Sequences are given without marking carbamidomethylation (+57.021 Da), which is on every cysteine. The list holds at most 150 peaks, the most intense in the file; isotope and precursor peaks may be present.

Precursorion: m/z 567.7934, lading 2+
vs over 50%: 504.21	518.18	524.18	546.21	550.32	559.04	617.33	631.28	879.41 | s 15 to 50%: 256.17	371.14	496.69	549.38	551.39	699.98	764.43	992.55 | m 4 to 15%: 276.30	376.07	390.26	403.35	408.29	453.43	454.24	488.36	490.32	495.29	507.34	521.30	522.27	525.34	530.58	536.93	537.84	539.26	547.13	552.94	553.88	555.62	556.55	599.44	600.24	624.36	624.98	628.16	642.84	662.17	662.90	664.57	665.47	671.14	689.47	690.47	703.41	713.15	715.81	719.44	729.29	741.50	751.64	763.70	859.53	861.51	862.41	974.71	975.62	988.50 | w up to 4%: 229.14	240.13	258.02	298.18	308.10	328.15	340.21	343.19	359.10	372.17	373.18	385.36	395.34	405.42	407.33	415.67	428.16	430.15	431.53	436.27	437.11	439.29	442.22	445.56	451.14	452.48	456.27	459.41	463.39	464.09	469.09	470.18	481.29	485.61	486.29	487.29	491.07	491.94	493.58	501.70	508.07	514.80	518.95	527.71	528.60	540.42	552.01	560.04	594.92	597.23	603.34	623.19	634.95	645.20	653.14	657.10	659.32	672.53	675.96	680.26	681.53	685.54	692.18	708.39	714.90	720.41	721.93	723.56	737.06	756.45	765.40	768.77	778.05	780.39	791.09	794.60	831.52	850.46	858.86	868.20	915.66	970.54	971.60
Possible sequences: {"(+43.01)-VIDFINNEK": 0.90}
Mods: carbamylation on the N-terminus
Formula: C50H79N13O17
Mass error: +0.5 ppm
Explained intensity: 44%
Bond coverage: 7 of 8
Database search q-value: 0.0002
From protein: Lon protease 1 (lon1, P37945)
Residues: 194-202
Organism: Bacillus subtilis
Residues the ladder does not order: N7-E8
Assignments:
256.17 b2
343.19 a3
371.14 b3
390.26 y3
496.69 y8^2+
504.21 y4
518.18 b4
559.04 parent-H2O^2+
617.33 y5
631.28 b5
764.43 y6
765.40 y6 M+1
862.41 y7-NH3
879.41 y7
988.50 b8
992.55 y8

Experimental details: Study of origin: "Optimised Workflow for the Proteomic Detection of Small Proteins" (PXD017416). The specimen is from Bacillus subtilis subsp. subtilis str. 168. Sample details: strain: 168 trp+; material: cells; extract: Lys-C digest; method: LTQ Orbitrap Elite, CID. Peptide fragmentation: CID. Low-resolution MS/MS; allow 0.5 m/z on fragment masses.